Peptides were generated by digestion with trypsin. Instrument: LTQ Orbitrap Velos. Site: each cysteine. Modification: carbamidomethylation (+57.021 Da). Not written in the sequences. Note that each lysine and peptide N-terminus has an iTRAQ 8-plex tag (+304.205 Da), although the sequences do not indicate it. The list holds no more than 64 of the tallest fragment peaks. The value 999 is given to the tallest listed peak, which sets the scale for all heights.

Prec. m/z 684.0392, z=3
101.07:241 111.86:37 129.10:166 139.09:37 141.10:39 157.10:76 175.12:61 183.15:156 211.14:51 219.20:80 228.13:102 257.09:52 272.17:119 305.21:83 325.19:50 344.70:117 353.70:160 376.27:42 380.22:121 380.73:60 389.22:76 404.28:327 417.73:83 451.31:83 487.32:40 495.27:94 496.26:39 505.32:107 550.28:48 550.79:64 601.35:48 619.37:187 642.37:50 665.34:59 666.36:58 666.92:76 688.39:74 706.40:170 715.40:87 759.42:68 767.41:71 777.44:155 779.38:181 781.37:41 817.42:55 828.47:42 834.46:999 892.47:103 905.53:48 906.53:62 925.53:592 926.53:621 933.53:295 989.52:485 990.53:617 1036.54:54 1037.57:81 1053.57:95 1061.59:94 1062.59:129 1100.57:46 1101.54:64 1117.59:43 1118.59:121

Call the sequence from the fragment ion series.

The precursor, m/z 684.0392 with charge state 3+, has neutral mass 2049.096 Da.

y ions read from the C-terminal end; the starting point is water plus a proton (19.018):
y1 175.12: +156.10 = R
y2 272.17: +97.05 = P
y 665.34: +393.17 = residues left unassigned
y 779.38: +114.04 = N
y 892.47: +113.09 = L/I
y 989.52: +97.05 = P
y 1117.59: +128.07 = Q
Going from the last y ion to the whole peptide (MH+): 932.51 = residues left unassigned

b ions, from the N-terminus, starting at a proton (1.007):
b1 404.28: +403.27 = V with the terminal +304.21
b2 505.32: +101.04 = T
b3 619.37: +114.05 = N
b4 706.40: +87.03 = S
b5 777.44: +71.04 = A
b6 834.46: +57.02 = G
b7 933.53: +99.07 = V
b8 1061.59: +128.06 = Q

Reading, N- to C-terminus: VTNSAGVQPLN[gap 393.17]PR (unresolved stretches are given as masses). Mass does not tell L from I, so L stands for either.

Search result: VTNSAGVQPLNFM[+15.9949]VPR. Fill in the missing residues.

Gap 393.17 -> FM[+15.9949]V (393.172)
Peptide mass: 2049.098 Da (calculated).

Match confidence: secure
Assignments: 175.12 [y1 +R], 272.17 [y2 +P], 665.34 [y5 +FM[+15.9949]V], 779.38 [y6 +N], 892.47 [y7 +L], 989.52 [y8 +P], 495.27 [y8 2+], 1117.59 [y9 +Q], 404.28 [b1 +V], 505.32 [b2 +T], 619.37 [b3 +N], 706.40 [b4 +S], 777.44 [b5 +A], 834.46 [b6 +G], 933.53 [b7 +V], 1061.59 [b8 +Q], 828.47 [y7-CH4SO], 925.53 [y8-CH4SO], 1100.57 [y9-NH3], 550.79 [y9-NH3 2+], 487.32 [b2-H2O], 601.35 [b3-H2O], 688.39 [b4-H2O], 759.42 [b5-H2O], 905.53 [a7], 129.10 [GV-CO internal], 157.10 [GV internal], 183.15 [PL-CO internal], 211.14 [PL internal], 228.13 [VQ internal], 325.19 [VQP internal], 101.07 [immonium Q], 926.53 [y8-CH4SO isotope]